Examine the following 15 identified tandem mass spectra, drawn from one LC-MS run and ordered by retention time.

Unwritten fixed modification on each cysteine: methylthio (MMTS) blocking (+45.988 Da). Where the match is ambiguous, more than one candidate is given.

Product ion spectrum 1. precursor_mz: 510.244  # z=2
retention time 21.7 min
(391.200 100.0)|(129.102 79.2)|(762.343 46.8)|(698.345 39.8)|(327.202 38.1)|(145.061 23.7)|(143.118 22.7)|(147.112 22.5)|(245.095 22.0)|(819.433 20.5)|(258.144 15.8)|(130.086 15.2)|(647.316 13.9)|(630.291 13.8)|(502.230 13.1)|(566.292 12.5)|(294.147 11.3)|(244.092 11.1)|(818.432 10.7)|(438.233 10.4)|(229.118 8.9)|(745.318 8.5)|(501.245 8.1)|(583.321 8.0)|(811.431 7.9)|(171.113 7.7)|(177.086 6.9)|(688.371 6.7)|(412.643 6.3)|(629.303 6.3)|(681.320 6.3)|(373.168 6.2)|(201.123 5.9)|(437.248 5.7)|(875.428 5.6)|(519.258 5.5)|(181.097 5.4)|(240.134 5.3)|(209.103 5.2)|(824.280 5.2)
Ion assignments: 147.112 -> y1 +K, 294.147 -> y2 +M[+15.9949], 391.200 -> y3 +P, 519.258 -> y4 +Q, 647.316 -> y5 +Q, 762.343 -> y6 +D, 875.428 -> y7 +L, 145.061 -> b2 +SG, 258.144 -> b3 +L, 373.168 -> b4 +D, 129.102 -> y1-18, 130.086 -> y1-17, 327.202 -> y3-64, 501.245 -> y4-18, 502.230 -> y4-17, 583.321 -> y5-64, 630.291 -> y5-17, 698.345 -> y6-64, 745.318 -> y6-17, 811.431 -> y7-64, 240.134 -> b3-18, 143.118 -> internal GL-28, 171.113 -> internal GL, 201.123 -> internal LD-28, 229.118 -> internal LD, 244.092 -> internal DQ, 245.095 -> internal PM[+15.9949]
Candidate: SGLDQQPM[+15.9949]K
Estimated probability: 99%
Other possibilities: none
Chemical formula: C41H70N12O16S

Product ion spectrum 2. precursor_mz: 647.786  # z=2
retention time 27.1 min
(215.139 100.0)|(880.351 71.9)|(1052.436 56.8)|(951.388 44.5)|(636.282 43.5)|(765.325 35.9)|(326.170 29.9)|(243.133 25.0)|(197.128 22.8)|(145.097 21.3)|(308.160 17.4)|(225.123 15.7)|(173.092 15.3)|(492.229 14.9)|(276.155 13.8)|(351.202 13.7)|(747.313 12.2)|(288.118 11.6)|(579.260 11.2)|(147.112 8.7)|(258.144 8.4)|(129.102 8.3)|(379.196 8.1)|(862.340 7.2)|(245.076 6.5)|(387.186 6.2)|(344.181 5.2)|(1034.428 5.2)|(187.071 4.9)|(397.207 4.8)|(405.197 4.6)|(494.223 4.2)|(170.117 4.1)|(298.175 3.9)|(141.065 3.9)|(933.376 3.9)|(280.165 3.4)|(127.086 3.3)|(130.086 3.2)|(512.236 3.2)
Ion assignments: 147.112 -> y1 +K, 276.155 -> y2 +E, 405.197 -> y3 +E, 492.229 -> y4 +S, 579.260 -> y5 +S, 636.282 -> y6 +G, 765.325 -> y7 +E, 880.351 -> y8 +D, 951.388 -> y9 +A, 1052.436 -> y10 +T, 243.133 -> b2 +EL, 344.181 -> b3 +T, 129.102 -> y1-18, 130.086 -> y1-17, 258.144 -> y2-18, 387.186 -> y3-18, 747.313 -> y7-18, 862.340 -> y8-18, 933.376 -> y9-18, 1034.428 -> y10-18, 225.123 -> b2-18, 326.170 -> b3-18, 397.207 -> b4-18, 512.236 -> b5-18, 215.139 -> a2, 145.097 -> internal TA-28, 173.092 -> internal TA, 187.071 -> internal AD, 245.076 -> internal DE, 288.118 -> internal TAD
Candidate: ELTADEGSSEEK
Estimated probability: 99%
Other possibilities: none
Chemical formula: C51H83N13O26

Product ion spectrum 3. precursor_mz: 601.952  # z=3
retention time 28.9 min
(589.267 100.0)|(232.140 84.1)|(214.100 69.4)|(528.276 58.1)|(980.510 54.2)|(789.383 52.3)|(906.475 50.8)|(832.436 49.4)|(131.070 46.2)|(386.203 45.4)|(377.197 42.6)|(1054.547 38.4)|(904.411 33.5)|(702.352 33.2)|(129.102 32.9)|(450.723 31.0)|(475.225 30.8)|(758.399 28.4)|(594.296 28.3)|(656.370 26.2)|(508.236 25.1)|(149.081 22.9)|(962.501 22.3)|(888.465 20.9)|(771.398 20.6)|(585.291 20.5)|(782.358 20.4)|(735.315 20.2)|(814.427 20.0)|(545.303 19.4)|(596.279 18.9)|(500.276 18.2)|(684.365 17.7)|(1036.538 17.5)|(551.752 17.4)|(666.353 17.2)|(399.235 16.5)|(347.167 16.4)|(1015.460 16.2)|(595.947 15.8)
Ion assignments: 232.140 -> y2 +GR, 347.167 -> y3 +D, 475.225 -> y4 +Q, 589.267 -> y5 +N, 702.352 -> y6 +L, 789.383 -> y7 +S, 904.411 -> y8 +D, 399.235 -> b3 +REL, 528.276 -> b4 +E, 656.370 -> b5 +K, 771.398 -> b6 +D, 386.203 -> b6^2+, 450.723 -> b7^2+ +E, 1015.460 -> b8 +D, 508.236 -> b8^2+, 551.752 -> b9^2+ +S, 377.197 -> b6-18^2+, 595.947 -> precursor-18^3+, 596.279 -> precursor-17^3+
Candidate: RELEKDEDSLNQDGR
Estimated probability: 99%
Other possibilities: none
Chemical formula: C71H118N24O31

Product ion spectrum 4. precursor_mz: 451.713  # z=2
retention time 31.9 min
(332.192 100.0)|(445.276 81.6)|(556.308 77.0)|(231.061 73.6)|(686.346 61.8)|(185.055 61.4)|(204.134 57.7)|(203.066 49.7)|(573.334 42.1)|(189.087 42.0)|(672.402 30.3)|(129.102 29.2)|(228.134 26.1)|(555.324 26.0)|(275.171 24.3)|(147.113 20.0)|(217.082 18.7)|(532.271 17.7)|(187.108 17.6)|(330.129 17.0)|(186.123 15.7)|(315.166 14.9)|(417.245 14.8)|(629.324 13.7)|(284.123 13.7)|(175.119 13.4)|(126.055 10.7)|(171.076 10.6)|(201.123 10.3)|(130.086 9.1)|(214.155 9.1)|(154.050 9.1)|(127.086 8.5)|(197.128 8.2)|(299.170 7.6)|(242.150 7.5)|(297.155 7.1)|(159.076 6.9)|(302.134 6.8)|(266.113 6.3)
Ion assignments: 175.119 -> y1 +R, 417.245 -> y3 +LE, 532.271 -> y4 +D, 629.324 -> y5 +P, 315.166 -> y5^2+, 686.346 -> y6 +G, 217.082 -> b2 +SE, 189.087 -> a2
Candidate: SEGPDLER
Estimated probability: 99%
Other possibilities: none
Chemical formula: C36H59N11O16

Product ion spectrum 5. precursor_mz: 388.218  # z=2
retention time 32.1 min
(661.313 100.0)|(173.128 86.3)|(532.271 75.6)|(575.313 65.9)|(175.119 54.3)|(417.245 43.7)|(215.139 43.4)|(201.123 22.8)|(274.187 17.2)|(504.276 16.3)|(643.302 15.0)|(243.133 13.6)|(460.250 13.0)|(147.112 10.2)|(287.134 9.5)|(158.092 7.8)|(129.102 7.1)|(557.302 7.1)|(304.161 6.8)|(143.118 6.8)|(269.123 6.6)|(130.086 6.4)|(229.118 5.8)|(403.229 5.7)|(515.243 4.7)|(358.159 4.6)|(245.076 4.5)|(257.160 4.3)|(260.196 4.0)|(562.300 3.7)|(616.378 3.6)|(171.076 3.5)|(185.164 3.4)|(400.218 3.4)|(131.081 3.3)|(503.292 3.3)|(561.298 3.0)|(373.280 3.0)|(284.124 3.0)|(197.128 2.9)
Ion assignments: 175.119 -> y1 +R, 274.187 -> y2 +V, 403.229 -> y3 +E, 504.276 -> y4 +T, 575.313 -> y5 +A, 201.123 -> b2 +SL, 158.092 -> y1-17, 257.160 -> y2-17, 557.302 -> y5-18, 173.128 -> a2, 229.118 -> internal EV
Candidate: SLATEVR
Estimated probability: 95%
Other possibilities: none
Chemical formula: C32H58N10O12

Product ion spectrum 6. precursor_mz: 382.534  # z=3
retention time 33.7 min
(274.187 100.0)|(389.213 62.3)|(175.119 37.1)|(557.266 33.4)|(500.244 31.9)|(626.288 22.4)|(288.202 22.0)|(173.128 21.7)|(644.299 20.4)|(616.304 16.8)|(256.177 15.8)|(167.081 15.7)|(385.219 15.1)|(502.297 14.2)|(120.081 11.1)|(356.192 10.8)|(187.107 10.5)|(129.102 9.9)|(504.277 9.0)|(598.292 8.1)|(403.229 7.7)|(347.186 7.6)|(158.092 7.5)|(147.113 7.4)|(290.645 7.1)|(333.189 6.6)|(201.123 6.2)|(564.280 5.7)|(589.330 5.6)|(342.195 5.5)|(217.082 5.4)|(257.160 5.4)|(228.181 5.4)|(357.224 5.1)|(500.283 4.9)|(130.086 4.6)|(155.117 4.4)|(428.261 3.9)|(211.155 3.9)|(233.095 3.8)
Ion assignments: 175.119 -> y1 +R, 274.187 -> y2 +V, 389.213 -> y3 +D, 502.297 -> y4 +L, 589.330 -> y5 +S, 256.177 -> b2 +RV, 385.219 -> b3 +E, 500.244 -> b4 +D, 557.266 -> b5 +G, 644.299 -> b6 +S, 158.092 -> y1-17, 257.160 -> y2-17, 120.081 -> b2-17^2+, 626.288 -> b6-18, 228.181 -> a2, 357.224 -> a3, 616.304 -> a6, 173.128 -> internal SL-28, 201.123 -> internal SL
Candidate: RVEDGSLDVR
Estimated probability: 99%
Other possibilities: none
Chemical formula: C46H80N16O18

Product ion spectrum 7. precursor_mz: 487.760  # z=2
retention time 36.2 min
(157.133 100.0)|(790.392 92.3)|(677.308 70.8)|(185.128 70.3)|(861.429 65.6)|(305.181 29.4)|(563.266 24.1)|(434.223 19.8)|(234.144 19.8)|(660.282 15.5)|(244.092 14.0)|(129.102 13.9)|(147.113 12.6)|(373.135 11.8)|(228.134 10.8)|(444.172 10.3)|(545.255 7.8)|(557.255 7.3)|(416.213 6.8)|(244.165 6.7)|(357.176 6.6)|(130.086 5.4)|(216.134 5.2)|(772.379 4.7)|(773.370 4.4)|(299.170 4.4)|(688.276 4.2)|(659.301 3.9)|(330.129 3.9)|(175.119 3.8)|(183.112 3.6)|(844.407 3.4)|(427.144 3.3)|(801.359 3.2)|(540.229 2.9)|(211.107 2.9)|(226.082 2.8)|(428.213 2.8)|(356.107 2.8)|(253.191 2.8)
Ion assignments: 147.113 -> y1 +K, 234.144 -> y2 +S, 305.181 -> y3 +A, 434.223 -> y4 +E, 563.266 -> y5 +E, 677.308 -> y6 +N, 790.392 -> y7 +L, 861.429 -> y8 +A, 185.128 -> b2 +LA, 129.102 -> y1-18, 130.086 -> y1-17, 216.134 -> y2-18, 416.213 -> y4-18, 545.255 -> y5-18, 659.301 -> y6-18, 660.282 -> y6-17, 772.379 -> y7-18, 773.370 -> y7-17, 844.407 -> y8-17, 157.133 -> a2, 226.082 -> internal NE-18, 228.134 -> internal LN, 244.092 -> internal NE, 299.170 -> internal ALN, 330.129 -> internal EEA, 357.176 -> internal LNE, 373.135 -> internal NEE, 428.213 -> internal ALNE, 444.172 -> internal NEEA
Candidate: LALNEEASK
Estimated probability: 99%
Other possibilities: none
Chemical formula: C41H71N11O16

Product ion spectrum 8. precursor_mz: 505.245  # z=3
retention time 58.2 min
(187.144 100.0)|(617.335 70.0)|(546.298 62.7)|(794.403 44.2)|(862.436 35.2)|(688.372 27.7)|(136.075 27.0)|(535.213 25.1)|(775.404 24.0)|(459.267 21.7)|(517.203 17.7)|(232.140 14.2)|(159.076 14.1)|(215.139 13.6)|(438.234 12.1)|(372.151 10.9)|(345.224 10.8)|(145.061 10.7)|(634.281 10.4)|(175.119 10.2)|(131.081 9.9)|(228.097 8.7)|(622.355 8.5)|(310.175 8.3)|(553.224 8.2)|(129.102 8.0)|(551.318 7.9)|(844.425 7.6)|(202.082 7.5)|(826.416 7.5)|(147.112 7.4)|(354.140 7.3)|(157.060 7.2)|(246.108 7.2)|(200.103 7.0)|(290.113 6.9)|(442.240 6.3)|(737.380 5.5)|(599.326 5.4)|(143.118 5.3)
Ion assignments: 175.119 -> y1 +R, 232.140 -> y2 +G, 345.224 -> y3 +L, 459.267 -> y4 +N, 546.298 -> y5 +S, 617.335 -> y6 +A, 688.372 -> y7 +A, 775.404 -> y8 +S, 862.436 -> y9 +S, 145.061 -> b2 +SG, 246.108 -> b3 +T, 553.224 -> b6 +GSY, 442.240 -> y4-17, 599.326 -> y6-18, 844.425 -> y9-18, 228.097 -> b3-18, 372.151 -> b5-18, 535.213 -> b6-18, 634.281 -> b7-18, 131.081 -> internal GT-28, 159.076 -> internal GT, 202.082 -> internal SN, 136.075 -> immonium Y
Candidate: SGTGSYVSSAASNLGR
Estimated probability: 99%
Other possibilities: none
Chemical formula: C61H100N20O25

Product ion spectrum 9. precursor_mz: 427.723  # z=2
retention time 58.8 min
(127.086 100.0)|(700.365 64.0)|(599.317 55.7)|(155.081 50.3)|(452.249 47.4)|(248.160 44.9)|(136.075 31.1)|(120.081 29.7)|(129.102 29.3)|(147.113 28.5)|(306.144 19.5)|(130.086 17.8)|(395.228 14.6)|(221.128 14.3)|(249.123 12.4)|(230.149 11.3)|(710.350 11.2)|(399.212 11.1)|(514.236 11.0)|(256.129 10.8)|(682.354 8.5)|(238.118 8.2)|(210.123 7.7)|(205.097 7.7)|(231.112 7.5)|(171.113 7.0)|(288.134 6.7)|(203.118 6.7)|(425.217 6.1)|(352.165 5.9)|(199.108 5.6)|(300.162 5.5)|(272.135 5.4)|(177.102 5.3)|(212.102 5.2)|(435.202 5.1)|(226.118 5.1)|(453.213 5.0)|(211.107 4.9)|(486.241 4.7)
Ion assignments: 147.113 -> y1 +K, 248.160 -> y2 +T, 395.228 -> y3 +F, 452.249 -> y4 +G, 599.317 -> y5 +F, 300.162 -> y5^2+, 700.365 -> y6 +T, 399.212 -> y7^2+ +P, 155.081 -> b2 +GP, 256.129 -> b3 +T, 129.102 -> y1-18, 130.086 -> y1-17, 230.149 -> y2-18, 682.354 -> y6-18, 238.118 -> b3-18, 127.086 -> a2, 171.113 -> internal PT-28, 177.102 -> internal FG-28, 199.108 -> internal PT, 205.097 -> internal FG, 221.128 -> internal TF-28, 231.112 -> internal TF-18, 249.123 -> internal TF, 288.134 -> internal TFG-18, 306.144 -> internal TFG, 352.165 -> internal FGF, 453.213 -> internal TFGF, 120.081 -> immonium F
Candidate: GPTFGFTK
Estimated probability: 99%
Other possibilities: none
Chemical formula: C41H59N9O11

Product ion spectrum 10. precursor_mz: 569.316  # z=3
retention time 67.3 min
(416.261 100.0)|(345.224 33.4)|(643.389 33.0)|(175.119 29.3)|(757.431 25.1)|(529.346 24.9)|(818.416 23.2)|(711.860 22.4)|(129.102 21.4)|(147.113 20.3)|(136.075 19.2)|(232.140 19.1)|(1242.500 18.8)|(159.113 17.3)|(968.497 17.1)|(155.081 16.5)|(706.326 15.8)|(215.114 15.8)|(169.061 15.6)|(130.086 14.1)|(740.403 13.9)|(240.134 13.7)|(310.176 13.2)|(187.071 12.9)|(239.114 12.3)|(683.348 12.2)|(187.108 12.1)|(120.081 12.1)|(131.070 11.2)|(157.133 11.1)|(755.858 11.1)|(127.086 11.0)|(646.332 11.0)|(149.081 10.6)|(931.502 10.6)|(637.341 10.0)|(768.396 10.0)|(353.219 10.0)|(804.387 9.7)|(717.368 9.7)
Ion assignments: 175.119 -> y1 +R, 232.140 -> y2 +G, 345.224 -> y3 +I, 416.261 -> y4 +A, 529.346 -> y5 +L, 643.389 -> y6 +N, 757.431 -> y7 +N, 187.071 -> b2 +EG, 215.114 -> y2-17, 740.403 -> y7-17, 169.061 -> b2-18, 646.332 -> b6-18, 717.368 -> b7-18, 818.416 -> b8-18, 931.502 -> b9-18
Candidate: EGVIQHATINNLAIGR
Estimated probability: 99%
Other possibilities: none
Chemical formula: C73H124N24O23

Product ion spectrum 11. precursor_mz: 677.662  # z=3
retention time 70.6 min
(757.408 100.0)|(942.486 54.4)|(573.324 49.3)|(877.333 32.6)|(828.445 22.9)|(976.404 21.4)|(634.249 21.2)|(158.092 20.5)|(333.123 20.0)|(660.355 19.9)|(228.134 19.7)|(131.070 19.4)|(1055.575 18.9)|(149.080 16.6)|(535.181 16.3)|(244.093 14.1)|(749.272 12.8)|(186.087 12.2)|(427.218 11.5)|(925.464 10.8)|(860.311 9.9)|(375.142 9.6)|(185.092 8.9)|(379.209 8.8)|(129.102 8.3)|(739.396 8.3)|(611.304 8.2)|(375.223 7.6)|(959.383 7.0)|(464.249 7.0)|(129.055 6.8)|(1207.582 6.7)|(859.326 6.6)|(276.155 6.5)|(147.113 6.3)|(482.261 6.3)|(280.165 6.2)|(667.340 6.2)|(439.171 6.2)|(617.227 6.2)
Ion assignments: 147.113 -> y1 +K, 276.155 -> y2 +E, 375.223 -> y3 +V, 573.324 -> y5 +PT, 660.355 -> y6 +S, 757.408 -> y7 +P, 379.209 -> y7^2+, 828.445 -> y8 +A, 942.486 -> y9 +N, 1055.575 -> y10 +I, 186.087 -> b2 +NA, 333.123 -> b3 +M[+15.9949], 535.181 -> b5 +SD, 634.249 -> b6 +V, 749.272 -> b7 +D, 877.333 -> b8 +Q, 976.404 -> b9 +V, 129.102 -> y1-18, 739.396 -> y7-18, 925.464 -> y9-17, 617.227 -> b6-17, 859.326 -> b8-18, 860.311 -> b8-17, 959.383 -> b9-17, 158.092 -> a2, 185.092 -> internal PS, 228.134 -> internal QV, 244.093 -> internal DQ, 427.218 -> internal PTVE, 482.261 -> internal PSPTV, 611.304 -> internal PSPTVE
Candidate: NAM[+15.9949]SDVDQVINAPSPTVEK
Estimated probability: 99%
Other possibilities: none
Chemical formula: C84H139N23O33S

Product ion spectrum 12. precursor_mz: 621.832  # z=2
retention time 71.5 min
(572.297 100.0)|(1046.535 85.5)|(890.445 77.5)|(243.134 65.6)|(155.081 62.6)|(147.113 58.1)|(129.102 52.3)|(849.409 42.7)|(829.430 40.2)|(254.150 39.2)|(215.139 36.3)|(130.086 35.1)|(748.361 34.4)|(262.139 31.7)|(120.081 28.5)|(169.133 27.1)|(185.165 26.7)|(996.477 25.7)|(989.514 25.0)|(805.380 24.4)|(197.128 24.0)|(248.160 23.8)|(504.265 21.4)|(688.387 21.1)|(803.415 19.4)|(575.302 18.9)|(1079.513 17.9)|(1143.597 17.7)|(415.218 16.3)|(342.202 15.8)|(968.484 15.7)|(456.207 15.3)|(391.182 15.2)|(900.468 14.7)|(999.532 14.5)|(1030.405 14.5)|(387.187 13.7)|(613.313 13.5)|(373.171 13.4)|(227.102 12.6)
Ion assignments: 147.113 -> y1 +K, 262.139 -> y2 +D, 391.182 -> y3 +E, 504.265 -> y4 +L, 575.302 -> y5 +A, 688.387 -> y6 +L, 803.415 -> y7 +D, 890.445 -> y8 +S, 989.514 -> y9 +V, 1046.535 -> y10 +G, 1143.597 -> y11 +P, 572.297 -> y11^2+, 197.128 -> b2 +VP, 254.150 -> b3 +G, 129.102 -> y1-18, 130.086 -> y1-17, 373.171 -> y3-18, 169.133 -> a2, 613.313 -> precursor-17^2+, 155.081 -> internal PG, 215.139 -> internal LE-28, 243.134 -> internal LE, 387.187 -> internal SDLA, 415.218 -> internal VSDL, 456.207 -> internal PGVSD
Candidate: VPGVSDLALEDK
Estimated probability: 99%
Other possibilities: none
Chemical formula: C54H91N13O20

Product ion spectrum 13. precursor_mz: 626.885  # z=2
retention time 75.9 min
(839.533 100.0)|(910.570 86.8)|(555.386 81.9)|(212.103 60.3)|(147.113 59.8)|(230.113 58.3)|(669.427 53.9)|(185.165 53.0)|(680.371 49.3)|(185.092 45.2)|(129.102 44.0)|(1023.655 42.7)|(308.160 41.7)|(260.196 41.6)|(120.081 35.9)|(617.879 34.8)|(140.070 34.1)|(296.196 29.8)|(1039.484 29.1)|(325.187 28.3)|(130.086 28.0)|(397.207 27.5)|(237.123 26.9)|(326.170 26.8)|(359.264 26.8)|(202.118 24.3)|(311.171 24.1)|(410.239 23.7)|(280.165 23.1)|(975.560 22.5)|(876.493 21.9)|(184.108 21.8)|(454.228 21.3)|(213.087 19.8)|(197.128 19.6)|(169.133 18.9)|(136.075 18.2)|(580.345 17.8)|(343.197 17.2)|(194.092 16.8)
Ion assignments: 147.113 -> y1 +K, 260.196 -> y2 +I, 359.264 -> y3 +V, 555.386 -> y5 +PV, 669.427 -> y6 +N, 839.533 -> y8 +GI, 910.570 -> y9 +A, 1023.655 -> y10 +L, 230.113 -> b2 +QT, 343.197 -> b3 +L, 129.102 -> y1-18, 130.086 -> y1-17, 212.103 -> b2-18, 213.087 -> b2-17, 325.187 -> b3-18, 326.170 -> b3-17, 397.207 -> b4-17, 454.228 -> b5-17, 680.371 -> b7-18, 876.493 -> b9-18, 975.560 -> b10-18, 202.118 -> a2, 617.879 -> precursor-18^2+, 169.133 -> internal PV-28, 197.128 -> internal PV, 296.196 -> internal PVV, 311.171 -> internal NPV, 410.239 -> internal NPVV
Candidate: QTLAGINPVVIK
Estimated probability: 99%
Other possibilities: none
Chemical formula: C57H101N15O16

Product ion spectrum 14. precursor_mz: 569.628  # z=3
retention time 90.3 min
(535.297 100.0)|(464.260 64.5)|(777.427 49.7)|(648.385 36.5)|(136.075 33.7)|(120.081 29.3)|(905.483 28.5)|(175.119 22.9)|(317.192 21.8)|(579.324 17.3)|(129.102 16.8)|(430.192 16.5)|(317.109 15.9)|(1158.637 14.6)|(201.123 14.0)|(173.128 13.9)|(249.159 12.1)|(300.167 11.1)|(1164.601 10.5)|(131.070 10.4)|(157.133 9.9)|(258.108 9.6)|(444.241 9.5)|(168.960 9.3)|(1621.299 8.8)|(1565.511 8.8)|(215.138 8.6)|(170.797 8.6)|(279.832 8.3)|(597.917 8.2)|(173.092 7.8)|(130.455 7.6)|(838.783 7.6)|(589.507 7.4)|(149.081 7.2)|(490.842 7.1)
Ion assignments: 175.119 -> y1 +R, 317.192 -> y3 +AA, 464.260 -> y4 +F, 535.297 -> y5 +A, 648.385 -> y6 +L, 777.427 -> y7 +E, 905.483 -> y8 +Q, 1164.601 -> y11 +STA, 201.123 -> b2 +LS, 430.192 -> b4 +ND, 300.167 -> y3-17, 444.241 -> y8-18^2+, 173.128 -> a2, 173.092 -> internal TA, 258.108 -> internal QE, 317.109 -> internal SND, 120.081 -> immonium F
Candidate: LSNDLSTAQELAFAAR
Estimated probability: 99%
Other possibilities: none
Chemical formula: C73H119N21O26

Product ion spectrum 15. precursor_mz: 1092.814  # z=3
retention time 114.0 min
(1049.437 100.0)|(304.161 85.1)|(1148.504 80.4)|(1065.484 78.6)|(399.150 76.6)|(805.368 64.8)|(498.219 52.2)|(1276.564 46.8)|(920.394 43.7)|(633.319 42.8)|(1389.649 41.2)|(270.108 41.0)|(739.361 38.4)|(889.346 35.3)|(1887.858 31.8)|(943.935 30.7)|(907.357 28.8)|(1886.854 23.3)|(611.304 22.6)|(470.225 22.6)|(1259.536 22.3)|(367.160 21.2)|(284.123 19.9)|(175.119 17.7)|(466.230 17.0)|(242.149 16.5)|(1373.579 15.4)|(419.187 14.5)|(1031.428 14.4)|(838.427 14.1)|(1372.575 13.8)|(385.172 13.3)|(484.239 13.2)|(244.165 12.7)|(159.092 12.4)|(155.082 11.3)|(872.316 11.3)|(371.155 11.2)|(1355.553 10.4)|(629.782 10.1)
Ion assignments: 175.119 -> y1 +R, 304.161 -> y2 +E, 419.187 -> y3 +D, 633.319 -> y5 +TL, 805.368 -> y7 +GD, 920.394 -> y8 +D, 1049.437 -> y9 +E, 1148.504 -> y10 +V, 1276.564 -> y11 +Q, 1389.649 -> y12 +L, 1886.854 -> y17, 943.935 -> y17^2+, 907.357 -> b8, 1031.428 -> y9-18, 1259.536 -> y11-17, 629.782 -> y11-18^2+, 889.346 -> b8-18, 1372.575 -> b13-18, 155.082 -> internal PG, 242.149 -> internal LQ, 270.108 -> internal PGD, 284.123 -> internal PGE, 385.172 -> internal PGET, 399.150 -> internal PGDE, 484.239 -> internal PGETV, 498.219 -> internal PGDEV, 611.304 -> internal PGDEVL, 159.092 -> immonium W, 1373.579 -> b13-18 isotope, 1887.858 -> y17 isotope
Candidate: EFSWDGNAPGETVPGDEVLQVEDGDTLDER
Estimated probability: 90%
Other possibilities: none
Chemical formula: C139H206N36O56

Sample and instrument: The sample originates from Marchantia polymorpha. For digestion, trypsin was used. The instrument in this experiment was Orbitrap Exploris 480; ions were fragmented by HCD.